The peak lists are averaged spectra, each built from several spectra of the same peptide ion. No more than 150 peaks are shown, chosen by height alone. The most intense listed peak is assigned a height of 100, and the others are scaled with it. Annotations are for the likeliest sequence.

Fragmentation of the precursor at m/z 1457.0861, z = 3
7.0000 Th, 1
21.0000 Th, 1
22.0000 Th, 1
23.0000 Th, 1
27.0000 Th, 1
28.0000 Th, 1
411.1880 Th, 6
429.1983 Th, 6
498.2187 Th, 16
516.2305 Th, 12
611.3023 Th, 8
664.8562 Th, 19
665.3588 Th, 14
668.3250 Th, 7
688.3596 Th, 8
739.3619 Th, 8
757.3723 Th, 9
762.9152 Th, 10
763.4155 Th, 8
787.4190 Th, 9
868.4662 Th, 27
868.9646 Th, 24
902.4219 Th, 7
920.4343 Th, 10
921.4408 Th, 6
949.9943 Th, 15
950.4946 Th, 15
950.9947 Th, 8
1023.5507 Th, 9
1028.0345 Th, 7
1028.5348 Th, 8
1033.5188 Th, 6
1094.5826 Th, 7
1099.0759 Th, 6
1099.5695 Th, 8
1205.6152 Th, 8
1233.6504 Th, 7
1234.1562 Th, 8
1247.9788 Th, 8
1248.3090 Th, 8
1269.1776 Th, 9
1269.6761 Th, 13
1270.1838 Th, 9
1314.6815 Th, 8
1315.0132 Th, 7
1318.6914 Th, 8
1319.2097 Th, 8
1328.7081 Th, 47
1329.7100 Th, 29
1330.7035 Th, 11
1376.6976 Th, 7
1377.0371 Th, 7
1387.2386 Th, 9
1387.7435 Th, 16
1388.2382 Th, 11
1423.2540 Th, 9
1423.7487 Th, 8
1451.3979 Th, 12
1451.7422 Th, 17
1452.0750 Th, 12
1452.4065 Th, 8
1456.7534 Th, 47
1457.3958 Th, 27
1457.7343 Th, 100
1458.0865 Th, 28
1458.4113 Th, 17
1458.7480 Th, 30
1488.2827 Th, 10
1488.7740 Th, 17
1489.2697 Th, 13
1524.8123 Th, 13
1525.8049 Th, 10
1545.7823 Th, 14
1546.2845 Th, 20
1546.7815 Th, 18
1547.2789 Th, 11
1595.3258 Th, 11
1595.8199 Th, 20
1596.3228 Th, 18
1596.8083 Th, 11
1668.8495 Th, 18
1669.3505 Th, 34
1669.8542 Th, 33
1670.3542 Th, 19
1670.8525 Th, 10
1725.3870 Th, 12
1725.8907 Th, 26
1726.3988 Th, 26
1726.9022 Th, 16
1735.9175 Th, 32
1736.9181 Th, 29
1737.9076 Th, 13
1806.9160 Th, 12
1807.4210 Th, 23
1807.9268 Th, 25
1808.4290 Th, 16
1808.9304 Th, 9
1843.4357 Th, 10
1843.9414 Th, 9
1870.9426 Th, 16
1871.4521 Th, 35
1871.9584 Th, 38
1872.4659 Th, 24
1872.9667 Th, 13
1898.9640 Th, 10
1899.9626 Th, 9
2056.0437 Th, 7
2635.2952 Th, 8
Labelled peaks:
688.36 y6
787.42 y7
1023.55 y9
1094.58 y10
1328.71 y12
664.86 y12^2+
1524.81 y14
762.92 y14^2+
1735.92 y16
868.47 y16^2+
1898.96 y17
949.99 y17^2+
1028.03 y19^2+
1099.08 y21^2+
1233.65 y24^2+
1269.18 y25^2+
1318.69 y26^2+
1387.24 y27^2+
1488.28 y29^2+
1545.78 y30^2+
1595.33 y31^2+
1668.85 y32^2+
1725.39 y33^2+
1806.92 y34^2+
1870.94 y36^2+
429.20 b4
516.23 b5
757.37 b8
920.43 b9
1033.52 b10
411.19 b4-18
498.22 b5-18
611.30 b6-18
668.33 b7-18
739.36 b8-18
902.42 b9-18
1376.70 b13-18
2056.04 b20-18
1451.40 precursor-17^3+
665.36 y12^2+ isotope
763.42 y14^2+ isotope
868.96 y16^2+ isotope
921.44 b9 isotope
950.49 y17^2+ isotope
950.99 y17^2+ 2nd isotope
1028.53 y19^2+ isotope
1099.57 y21^2+ isotope
1234.16 y24^2+ isotope
1269.68 y25^2+ isotope
1270.18 y25^2+ 2nd isotope
1319.21 y26^2+ isotope
1329.71 y12 isotope
1330.70 y12 2nd isotope
1387.74 y27^2+ isotope
1388.24 y27^2+ 2nd isotope
1451.74 precursor-17^3+ isotope
1452.08 precursor-17^3+ 2nd isotope
1452.41 precursor-17^3+ 3rd isotope
1488.77 y29^2+ isotope
1489.27 y29^2+ 2nd isotope
1525.80 y14 isotope
1546.28 y30^2+ isotope
1546.78 y30^2+ 2nd isotope
1547.28 y30^2+ 3rd isotope
1595.82 y31^2+ isotope
1596.32 y31^2+ 2nd isotope
1596.81 y31^2+ 3rd isotope
1669.35 y32^2+ isotope
1669.85 y32^2+ 2nd isotope
1670.35 y32^2+ 3rd isotope
1725.89 y33^2+ isotope
1726.40 y33^2+ 2nd isotope
1726.90 y33^2+ 3rd isotope
1736.92 y16 isotope
1737.91 y16 2nd isotope
1807.42 y34^2+ isotope
1807.93 y34^2+ 2nd isotope
1808.43 y34^2+ 3rd isotope
1871.45 y36^2+ isotope
1871.96 y36^2+ 2nd isotope
1872.47 y36^2+ 3rd isotope
1899.96 y17 isotope
Ranking:
  EIADSIGAYLFVDMAHVAGLVAAGVYPNPVPHAHVVTTTTHK | very strong, 99%
PTMs: none | Protein match: Serine hydroxymethyltransferase (glyA, P0A825) | Order not shown by the fragments: E1-D4, G7-A8, M14-A15, G19-V21, G24-V25, P27-N28, P29-V30, P31-H32, H34-V35, T37-K42

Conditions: Organism(s): Escherichia coli. Fragmentation method: HCD.